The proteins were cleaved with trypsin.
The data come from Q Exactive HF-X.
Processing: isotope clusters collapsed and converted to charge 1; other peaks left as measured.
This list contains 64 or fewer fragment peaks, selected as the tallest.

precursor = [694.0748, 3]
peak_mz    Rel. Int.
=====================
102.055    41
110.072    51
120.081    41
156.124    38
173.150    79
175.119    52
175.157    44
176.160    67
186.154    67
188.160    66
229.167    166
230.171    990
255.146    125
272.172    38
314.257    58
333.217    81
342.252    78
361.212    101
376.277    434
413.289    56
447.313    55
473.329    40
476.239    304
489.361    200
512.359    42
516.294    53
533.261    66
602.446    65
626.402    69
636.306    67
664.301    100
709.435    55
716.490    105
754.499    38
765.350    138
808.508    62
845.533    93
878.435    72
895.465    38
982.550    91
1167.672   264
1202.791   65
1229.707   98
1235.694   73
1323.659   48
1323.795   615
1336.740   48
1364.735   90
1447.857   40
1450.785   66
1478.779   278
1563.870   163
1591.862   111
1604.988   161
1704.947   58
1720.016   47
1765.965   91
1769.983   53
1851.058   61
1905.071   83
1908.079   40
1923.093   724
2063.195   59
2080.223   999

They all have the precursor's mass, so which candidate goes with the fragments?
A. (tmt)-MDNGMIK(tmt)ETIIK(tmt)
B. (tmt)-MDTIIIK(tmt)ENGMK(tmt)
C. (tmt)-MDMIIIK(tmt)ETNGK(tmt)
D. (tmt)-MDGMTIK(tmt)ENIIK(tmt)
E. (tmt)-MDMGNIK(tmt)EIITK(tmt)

The peptide is (tmt)-MDGMTIK(tmt)ENIIK(tmt) (D).

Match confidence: confident, 99%
Fragment ions: 102.06 (E immonium) | 230.17 (whole tag) | 333.22 (a1) | 361.21 (b1) | 376.28 (y1) | 476.24 (b2) | 489.36 (y2) | 533.26 (b3) | 602.45 (y3) | 636.31 (a4) | 664.30 (b4) | 716.49 (y4) | 765.35 (b5) | 845.53 (y5) | 878.44 (b6) | 1202.79 (y6) | 1235.69 (b7) | 1336.74 (a8) | 1364.74 (b8) | 1450.79 (a9) | 1478.78 (b9) | 1563.87 (a10) | 1591.86 (b10) | 1604.99 (y10) | 1704.95 (b11) | 1720.02 (y11) | 2080.22 (precursor)